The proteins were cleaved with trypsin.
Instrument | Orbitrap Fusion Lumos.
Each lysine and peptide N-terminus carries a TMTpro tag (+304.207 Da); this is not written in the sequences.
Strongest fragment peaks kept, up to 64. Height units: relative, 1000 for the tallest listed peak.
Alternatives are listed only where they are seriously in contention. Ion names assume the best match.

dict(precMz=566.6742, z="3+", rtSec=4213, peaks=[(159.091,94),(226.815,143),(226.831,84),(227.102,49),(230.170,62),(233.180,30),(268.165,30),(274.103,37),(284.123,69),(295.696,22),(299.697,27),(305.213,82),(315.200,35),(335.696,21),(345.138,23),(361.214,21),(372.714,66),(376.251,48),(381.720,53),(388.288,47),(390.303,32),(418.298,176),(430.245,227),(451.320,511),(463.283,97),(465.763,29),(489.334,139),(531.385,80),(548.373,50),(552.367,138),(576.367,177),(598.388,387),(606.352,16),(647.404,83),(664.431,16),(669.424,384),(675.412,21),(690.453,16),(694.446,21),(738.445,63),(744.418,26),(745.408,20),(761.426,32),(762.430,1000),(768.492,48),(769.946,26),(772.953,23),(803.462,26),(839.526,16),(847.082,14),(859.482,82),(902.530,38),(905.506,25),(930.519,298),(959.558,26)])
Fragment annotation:
451.320 → y(1)
598.388 → y(2)
299.697 → y(2)++
669.424 → y(3)
768.492 → y(4)
839.526 → y(5)
418.298 → b(1)
489.334 → b(2)
647.404 → b(4)
762.430 → b(5)
859.482 → b(6)
930.519 → b(7)
744.418 → b(5)-H2O
390.303 → a(1)
902.530 → a(7)
268.165 → internal PAV
274.103 → internal TGD
284.123 → internal DPA
345.138 → internal ATGD
305.213 → whole tag
Peptide matches:
* IATGDPAVAFK (prob. 99%)
Modifications: only the fixed ones
Calculated monoisotopic mass: 1697.0009 Da
Matched intensity: 65%
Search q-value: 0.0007
Source protein: Malate dehydrogenase (mdh, P61973)
Protein positions: 71-81
Measured neutral mass: 1697.001 Da
Cleavage: one end was not made by the enzyme